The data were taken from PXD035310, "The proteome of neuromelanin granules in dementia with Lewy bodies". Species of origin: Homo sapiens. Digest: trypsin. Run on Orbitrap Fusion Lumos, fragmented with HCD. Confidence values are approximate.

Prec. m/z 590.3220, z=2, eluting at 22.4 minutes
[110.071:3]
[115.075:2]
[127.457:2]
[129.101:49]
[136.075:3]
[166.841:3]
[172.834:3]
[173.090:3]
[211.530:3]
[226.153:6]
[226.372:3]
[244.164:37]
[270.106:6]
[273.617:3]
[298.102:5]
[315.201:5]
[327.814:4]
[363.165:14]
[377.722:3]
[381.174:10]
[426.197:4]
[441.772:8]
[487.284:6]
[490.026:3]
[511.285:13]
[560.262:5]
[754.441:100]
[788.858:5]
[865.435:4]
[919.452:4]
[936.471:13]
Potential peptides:
1. [+57.0215]-PEPTKSAPAPK - 0.40
2. something unlisted - 0.60
Peak identities: {"129.101": "y(1)-H2O", "244.164": "y(2)", "363.165": "b(3)-H2O", "936.471": "b(9)", "381.174": "b(3)", "226.153": "y(2)-H2O", "315.201": "y(3)", "865.435": "b(8)", "919.452": "b(9)-NH3"}